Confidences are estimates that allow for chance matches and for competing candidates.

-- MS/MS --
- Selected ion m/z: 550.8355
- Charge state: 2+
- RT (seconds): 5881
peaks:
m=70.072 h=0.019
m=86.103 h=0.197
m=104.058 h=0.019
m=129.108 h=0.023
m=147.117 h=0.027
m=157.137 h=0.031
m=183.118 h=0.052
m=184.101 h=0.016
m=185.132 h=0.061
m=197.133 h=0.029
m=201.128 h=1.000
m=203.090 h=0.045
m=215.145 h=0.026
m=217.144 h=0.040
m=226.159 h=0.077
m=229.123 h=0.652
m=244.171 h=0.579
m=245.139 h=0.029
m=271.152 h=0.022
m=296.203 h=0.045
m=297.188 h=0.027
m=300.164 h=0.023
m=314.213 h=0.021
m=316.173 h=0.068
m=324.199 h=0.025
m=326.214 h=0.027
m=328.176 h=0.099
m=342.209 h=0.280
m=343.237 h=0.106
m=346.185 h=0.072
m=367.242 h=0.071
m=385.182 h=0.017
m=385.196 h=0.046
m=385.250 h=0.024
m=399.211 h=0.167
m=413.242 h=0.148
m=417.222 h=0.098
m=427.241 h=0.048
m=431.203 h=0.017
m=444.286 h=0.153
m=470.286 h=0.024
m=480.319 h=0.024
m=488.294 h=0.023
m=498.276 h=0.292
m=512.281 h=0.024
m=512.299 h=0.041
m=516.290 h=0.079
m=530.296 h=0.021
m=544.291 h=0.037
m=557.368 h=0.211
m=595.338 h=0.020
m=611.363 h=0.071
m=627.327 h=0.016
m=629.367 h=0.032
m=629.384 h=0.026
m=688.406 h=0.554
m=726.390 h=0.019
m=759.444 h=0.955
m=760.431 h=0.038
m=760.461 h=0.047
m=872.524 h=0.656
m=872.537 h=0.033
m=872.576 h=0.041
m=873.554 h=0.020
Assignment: DLLAMITVPK
Estimated probability: 99%
Modified residues: none
Elemental formula: C50H89N11O14S
Calculated mass: 1099.6311 Da
Explained intensity: 80%
Bond coverage: 8 of 9
Measured neutral mass: 1099.656 Da
Order taken from the database: D1-L2
Peaks accounted for: a2 = 201.128, y7 = 759.444, y8 = 872.524, b2 = 229.123, y2 = 244.171, y6 = 688.406, b3 = 342.209, y5 = 557.368, y4 = 444.286, b4 = 413.242, y3 = 343.237, internal-MIT-H2O = 328.176, internal-AMIT = 417.222, a5 = 516.290, y2-H2O = 226.159, internal-MIT = 346.185, internal-LAM = 316.173, internal-LA = 185.132, y4-NH3 = 427.241, y7 iso1 = 760.461, internal-AM = 203.090, b5 = 544.291, internal-LA-CO = 157.137, internal-VP = 197.133, y1 = 147.117, y3-NH3 = 326.214, internal-IT = 215.145, b3-H2O = 324.199, a4 = 385.250, a3 = 314.213

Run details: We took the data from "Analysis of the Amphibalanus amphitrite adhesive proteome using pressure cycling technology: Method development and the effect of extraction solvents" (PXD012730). The sample analysed here came from Amphibalanus amphitrite. Digestion enzyme: trypsin. Analysis was carried out on TripleTOF 5600.